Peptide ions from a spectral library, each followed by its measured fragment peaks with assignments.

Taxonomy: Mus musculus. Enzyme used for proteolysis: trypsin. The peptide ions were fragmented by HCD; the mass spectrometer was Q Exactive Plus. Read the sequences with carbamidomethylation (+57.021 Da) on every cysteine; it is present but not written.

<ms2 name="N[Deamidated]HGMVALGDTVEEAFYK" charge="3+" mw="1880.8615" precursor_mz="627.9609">
<MZ>130.086 136.075 143.117 144.080 147.112 157.133 159.076 159.091 171.076 171.090 173.128 175.119 183.148 185.091 197.127 199.180 201.122 202.082 211.143 215.137 229.118 233.163 241.082 244.091 249.122 251.103 251.147 253.092 256.092 261.157 268.162 279.095 310.111 310.174 322.183 330.128 369.176 435.201 441.151 452.590 457.242 528.280 532.264 540.221 544.314 548.279 610.343 611.257 643.384 648.301 657.325 692.282 719.339 724.340 729.296 746.858 749.363 756.467 768.354 773.402 781.364 785.360 786.362 803.402 829.345 832.435 851.378 885.427 896.398 900.395 908.430 919.361 971.425 993.525 1043.608 1044.625 1070.484 1207.552 1741.466</MZ>
<h>28 46 11 7 40 11 8 8 9 8 40 96 33 8 13 8 34 6 15 13 9 13 10 8 7 96 6 27 16 9 11 42 10 27 7 13 7 9 26 7 15 11 10 48 7 11 10 100 25 14 15 13 15 29 7 11 10 27 13 9 9 10 76 8 14 12 8 13 11 27 7 29 53 14 26 15 15 11 9</h>
<ion>"y1-NH3" "Y immonium" "" "" "y1" "" "" "" "" "" "" "" "" "" "" "" "" "" "" "" "" "" "" "" "" "" "" "b2" "" "" "" "" "b3" "y2" "" "internal EEA" "" "" "b4" "" "y3" "y4" "" "b5" "" "" "" "b6" "" "" "y5" "" "" "b7" "" "" "" "" "y6-H2O" "" "b8" "" "y6" "" "" "" "" "y7" "b9" "" "" "" "" "" "" "" "" "" ""</ion>
</ms2>
How sure: 98%

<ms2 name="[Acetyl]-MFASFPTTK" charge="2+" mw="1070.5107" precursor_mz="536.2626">
<MZ>80.050 83.484 83.489 84.045 84.081 86.097 97.444 98.060 101.071 104.053 110.071 120.081 126.055 129.102 130.086 136.076 146.063 147.112 162.091 171.112 174.059 175.119 181.097 187.144 188.073 191.118 199.107 199.123 201.123 215.139 216.097 219.112 227.118 230.100 230.150 233.095 233.129 244.167 245.128 247.127 248.160 261.092 264.134 265.116 266.122 275.121 282.144 288.134 288.203 293.132 299.061 300.155 303.116 306.145 318.166 321.126 331.196 349.208 359.192 392.164 410.240 415.035 428.250 446.197 446.260 461.183 569.266 575.317 587.287 593.331 662.352 680.361 733.388 751.397 880.462 898.465</MZ>
<h>2 1 2 3 5 14 6 17 2 21 3 24 3 8 3 3 100 6 3 1 5 3 2 6 1 4 4 4 3 4 1 8 6 3 4 1 1 1 1 8 11 1 1 1 1 17 7 5 4 52 5 4 12 3 3 15 2 4 4 5 3 1 13 2 64 3 1 3 1 12 1 28 6 54 1 16</h>
<ion>"" "" "" "" "K-NH3 immonium" "" "" "" "" "M immonium" "" "F immonium" "" "y1-H2O" "y1-NH3" "" "a1" "y1" "" "internal PT-CO" "b1" "" "internal PT-H2O" "" "" "internal FA-CO" "internal PT" "" "" "" "" "internal FA" "" "" "y2-H2O" "" "" "" "internal FP" "" "y2" "" "" "" "" "" "internal PTT-H2O" "internal FAS-H2O" "" "a2" "" "internal PTT" "b2-H2O" "internal FAS" "" "b2" "y3-H2O" "y3" "" "b3" "" "" "y4-H2O" "" "y4" "b4-H2O" "" "y5-H2O" "" "y5" "y6-H2O" "y6" "y7-H2O" "y7" "y8-H2O" "y8"</ion>
</ms2>
How sure: 85%

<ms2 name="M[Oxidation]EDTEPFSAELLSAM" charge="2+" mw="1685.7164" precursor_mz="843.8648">
<MZ>117.415 120.081 125.650 129.102 130.086 131.081 133.032 133.042 136.076 143.118 147.113 150.058 155.081 155.119 159.076 159.090 171.112 173.092 173.128 175.119 183.112 187.145 197.128 199.072 199.107 199.181 201.087 201.123 203.084 203.102 211.107 213.087 215.138 217.081 217.134 221.094 225.122 227.101 227.175 231.096 243.134 244.094 245.078 245.128 254.150 259.073 262.153 270.147 277.085 278.537 288.119 296.196 308.127 328.112 332.160 337.324 356.218 371.239 383.192 385.187 392.111 403.195 411.146 457.146 468.175 475.149 493.160 503.695 504.253 514.228 532.239 558.203 576.193 604.194 622.201 643.274 645.323 719.280 758.406 759.390 809.391 827.428 866.318 935.346 936.361 953.353 1006.392 1024.386 1075.455 1089.421 1094.499 1135.421 1153.433 1248.509 1266.515</MZ>
<h>3 57 3 16 5 31 6 4 38 5 8 100 4 4 57 5 5 7 6 23 22 5 5 4 3 5 31 13 4 7 4 5 14 4 7 41 4 3 9 6 6 4 4 15 8 4 4 4 29 3 20 26 22 14 9 3 4 4 4 4 26 6 4 6 9 20 14 17 5 6 69 5 4 27 60 4 38 5 8 4 4 5 35 27 4 14 17 25 5 6 5 21 89 9 21</h>
<ion>"" "F immonium" "" "" "" "internal SA-CO" "" "" "" "" "" "y1" "" "" "internal SA" "" "" "internal AE-CO" "internal LS-CO" "" "internal LS-H2O" "" "" "internal DT-H2O" "internal EP-CO" "internal LL-CO" "internal AE" "internal LS" "y2-H2O" "internal TE-CO" "" "b2-CH4SO" "internal EL-CO" "internal DT" "internal PF-CO" "y2" "internal EL-H2O" "internal EP" "internal LL" "internal TE" "internal EL" "" "internal ED" "internal PF" "" "b2-H2O" "" "" "b2" "" "internal SAE" "" "y3" "b3-CH4SO" "internal PFS" "" "internal ELL" "" "" "" "b3" "y4-H2O" "" "" "" "b4-H2O" "b4" "" "" "" "internal PFSAE" "b5-CH4SO" "" "b5-H2O" "b5" "" "y6-H2O" "" "" "" "" "" "b7" "b8-H2O" "" "b8" "" "b9" "" "" "" "b10-H2O" "b10" "b11-H2O" "b11"</ion>
</ms2>
How sure: 99%

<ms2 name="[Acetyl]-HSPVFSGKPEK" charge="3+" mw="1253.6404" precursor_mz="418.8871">
<MZ>87.100 97.446 101.071 102.055 104.053 110.072 111.117 112.087 120.081 128.107 129.066 129.102 130.086 136.076 143.081 143.118 146.063 146.092 147.113 149.023 152.082 158.092 168.587 169.061 169.134 175.119 177.077 180.077 183.100 186.087 186.124 191.085 199.107 199.180 207.113 218.120 218.150 227.103 227.175 231.087 233.164 235.143 244.165 249.098 249.163 257.124 258.145 267.108 272.171 274.187 288.202 289.186 304.162 330.157 330.661 334.150 346.177 355.199 362.185 364.156 369.222 373.208 375.175 390.209 400.189 401.174 403.211 404.143 415.701 445.218 452.250 463.229 472.281 475.181 476.225 477.213 482.309 497.319 505.234 558.324 562.258 563.264 566.274 581.291 591.325 593.301 610.402 619.306 632.279 645.356 659.308 660.309 692.319 709.348 722.353 723.487 741.391 749.343 766.372 792.423</MZ>
<h>6 5 35 12 12 17 12 4 100 6 25 65 20 31 5 11 4 4 36 6 29 7 5 5 7 44 4 4 6 10 9 5 4 53 5 5 17 10 44 4 5 10 14 28 8 5 4 14 7 4 7 13 5 6 6 7 8 8 4 5 5 40 4 8 6 5 18 4 5 14 17 21 4 4 6 11 6 65 4 9 13 16 13 25 4 4 51 7 5 26 5 7 14 11 5 6 9 9 25 11</h>
<ion>"" "" "" "E immonium" "" "H immonium" "" "" "F immonium" "" "" "y1-H2O" "y1-NH3" "" "" "" "" "" "y1" "" "a1" "" "" "" "" "" "" "b1" "" "" "" "" "" "" "" "" "" "" "" "" "" "" "" "b2-H2O" "" "" "y2-H2O" "b2" "" "" "" "" "" "" "" "" "" "y3-H2O" "" "" "" "y3" "" "" "" "" "" "" "" "b4-H2O" "" "b4" "" "" "" "" "" "" "" "y5" "" "" "" "" "" "" "" "" "" "y6" "" "" "" "" "" "" "" "" "" "y7"</ion>
</ms2>
How sure: 85%